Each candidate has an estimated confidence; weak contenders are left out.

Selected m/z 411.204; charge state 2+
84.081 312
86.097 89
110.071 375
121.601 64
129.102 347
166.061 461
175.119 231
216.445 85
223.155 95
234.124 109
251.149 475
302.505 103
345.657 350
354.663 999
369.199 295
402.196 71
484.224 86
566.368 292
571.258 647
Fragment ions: {"y1": 175.119, "y3": 369.199, "y4": 484.224, "y5": 571.258, "y6^2+": 354.663, "b2": 251.149, "y6-H2O^2+": 345.657, "a2": 223.155, "precursor-H2O^2+": 402.196, "imm L/I": 86.097, "imm H": 110.071}
Hits:
1. IHSDGHR, probability 99%
Modifications: none | Formula: C33H52N14O11 | Explained intensity: 68% | Cleavages seen: 5 of 6 | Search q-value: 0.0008 | Protein: Uncharacterized protein (100115831, A0A7M7H1W5) | Protein positions: 355-361 | Organism: Nasonia vitripennis | Observed mass: 820.393 Da | Residues the ladder does not order: G5-H6

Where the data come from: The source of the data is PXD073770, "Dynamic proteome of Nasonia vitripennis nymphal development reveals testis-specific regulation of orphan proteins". The sample was taken from Nasonia vitripennis. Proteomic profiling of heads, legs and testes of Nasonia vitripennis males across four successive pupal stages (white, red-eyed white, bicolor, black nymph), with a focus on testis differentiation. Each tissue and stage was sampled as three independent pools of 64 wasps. Peptides were generated by digestion with trypsin. Mass spectrometer: Q Exactive HF.